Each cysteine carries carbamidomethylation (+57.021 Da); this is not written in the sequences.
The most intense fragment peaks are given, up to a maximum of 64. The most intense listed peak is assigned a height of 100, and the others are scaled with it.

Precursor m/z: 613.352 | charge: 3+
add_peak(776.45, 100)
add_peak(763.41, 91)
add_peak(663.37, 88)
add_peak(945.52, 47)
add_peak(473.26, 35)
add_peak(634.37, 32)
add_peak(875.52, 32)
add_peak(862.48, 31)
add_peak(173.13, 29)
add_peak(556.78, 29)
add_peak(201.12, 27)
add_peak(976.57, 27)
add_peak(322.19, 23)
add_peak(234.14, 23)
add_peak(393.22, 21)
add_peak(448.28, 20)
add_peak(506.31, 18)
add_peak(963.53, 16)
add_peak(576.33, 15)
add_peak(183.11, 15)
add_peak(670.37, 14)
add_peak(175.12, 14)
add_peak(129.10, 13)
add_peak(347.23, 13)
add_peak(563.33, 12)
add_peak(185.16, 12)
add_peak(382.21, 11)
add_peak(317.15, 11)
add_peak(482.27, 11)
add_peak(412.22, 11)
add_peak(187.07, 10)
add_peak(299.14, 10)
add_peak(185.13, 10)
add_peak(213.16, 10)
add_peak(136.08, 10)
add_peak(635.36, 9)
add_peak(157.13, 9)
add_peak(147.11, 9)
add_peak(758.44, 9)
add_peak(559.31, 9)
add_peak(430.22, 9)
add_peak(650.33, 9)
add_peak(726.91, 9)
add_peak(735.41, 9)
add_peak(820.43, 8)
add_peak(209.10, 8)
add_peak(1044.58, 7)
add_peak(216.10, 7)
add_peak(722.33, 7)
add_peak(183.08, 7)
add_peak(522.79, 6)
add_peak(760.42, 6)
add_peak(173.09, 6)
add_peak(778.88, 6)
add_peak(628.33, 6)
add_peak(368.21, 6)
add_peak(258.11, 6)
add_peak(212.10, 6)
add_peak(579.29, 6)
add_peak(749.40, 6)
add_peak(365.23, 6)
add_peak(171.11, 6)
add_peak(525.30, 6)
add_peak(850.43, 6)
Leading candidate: IAHALGAEVTVLSQTLSK
Match confidence: 99%
Molecular formula: C81H140N22O26; Share of listed intensity explained: 81%; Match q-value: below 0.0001; Neutral mass: 1837.034 Da; Residues the ladder does not order: I1-A2
Marked peaks: 129.10 is y1-H2O; 147.11 is y1; 157.13 is a2; 171.11 is int LG; 173.13 is int VT-CO; 183.11 is int VT-H2O; 185.13 is b2; 185.16 is int VL-CO; 201.12 is int VT; 209.10 is int AH; 213.16 is int VL; 216.10 is int SQ; 234.14 is y2; 258.11 is int GAE; 299.14 is int SQT-H2O; 317.15 is int SQT; 322.19 is b3; 347.23 is y3; 382.21 is b8++; 393.22 is b4; 448.28 is y4; 473.26 is b10-H2O++; 482.27 is b10++; 506.31 is b5; 522.79 is b11-H2O++; 559.31 is y5-NH3; 563.33 is b6; 576.33 is y5; 634.37 is b7; 663.37 is y6; 735.41 is a8; 758.44 is y7-H2O; 763.41 is b8; 776.45 is y7; 862.48 is b9; 875.52 is y8; 945.52 is b10-H2O; 963.53 is b10; 976.57 is y9; 1044.58 is b11-H2O

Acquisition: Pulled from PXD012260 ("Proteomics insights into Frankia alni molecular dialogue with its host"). Sample species: Frankia alni ACN14a. Sample conditions: strain: ACN14a. Protease for the digest: trypsin. Instrument of acquisition: Q Exactive.